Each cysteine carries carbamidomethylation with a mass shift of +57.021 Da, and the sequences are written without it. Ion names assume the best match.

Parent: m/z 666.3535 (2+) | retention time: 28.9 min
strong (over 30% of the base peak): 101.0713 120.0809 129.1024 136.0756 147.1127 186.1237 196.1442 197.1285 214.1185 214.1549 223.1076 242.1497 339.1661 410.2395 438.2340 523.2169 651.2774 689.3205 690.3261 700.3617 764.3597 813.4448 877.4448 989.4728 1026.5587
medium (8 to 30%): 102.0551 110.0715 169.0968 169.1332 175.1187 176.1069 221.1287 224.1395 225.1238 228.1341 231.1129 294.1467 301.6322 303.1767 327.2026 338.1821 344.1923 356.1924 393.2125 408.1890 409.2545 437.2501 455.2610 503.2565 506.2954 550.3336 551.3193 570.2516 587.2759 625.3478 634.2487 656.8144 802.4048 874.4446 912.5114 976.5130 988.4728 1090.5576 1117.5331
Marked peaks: 101.0713 a(1)+, 129.1024 y(1)-H2O+, 147.1127 y(1)+, 214.1549 a(2)+, 224.1395 b(2)-H2O+, 225.1238 b(2)-NH3+, 228.1341 int. LN, 242.1497 b(2)+, 294.1467 y(2)+, 327.2026 int. LNV, 338.1821 b(3)-H2O+, 339.1661 b(3)-NH3+, 344.1923 y(3)-CH4SO+, 356.1924 b(3)+, 408.1890 y(3)+, 437.2501 b(4)-H2O+, 438.2340 b(4)-NH3+, 455.2610 b(4)+, 523.2169 y(4)+, 550.3336 b(5)-H2O+, 551.3193 b(5)-NH3+, 587.2759 y(5)-CH4SO+, 634.2487 y(5)-NH3+, 651.2774 y(5)+, 700.3617 y(6)-CH4SO+, 764.3597 y(6)+, 813.4448 y(7)-CH4SO+, 877.4448 y(7)+, 912.5114 y(8)-CH4SO+, 976.5130 y(8)+, 1026.5587 y(9)-CH4SO+, 1090.5576 y(9)+
Sequence: QLNVLIQDNM[Oxidation]K (99%)
PTMs: oxidation on M10
Chemical formula: C56H98N16O19S
Precursor mass error: +0.7 ppm
Matched intensity: 55%
Bond coverage: 9 of 10
Residues the ladder does not order: Q1-L2
Likely also present: NVQDAIADAEQR, charge 2, m/z 665.32; its peaks: 175.1187 y(1)+, 214.1185 b(2)+, 303.1767 y(2)+, 503.2565 y(4)+, 689.3205 y(6)+, 802.4048 y(7)+, 988.4728 y(9)+

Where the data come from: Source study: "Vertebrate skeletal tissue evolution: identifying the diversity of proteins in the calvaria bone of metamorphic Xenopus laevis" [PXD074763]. This one is from Xenopus laevis. Sample details: material: calvaria bone (frontoparietal); time: stage NF60 (metamorphic tadpole). Protein digestion was performed with trypsin. Precursors were fragmented using HCD; instrument: Q Exactive HF-X.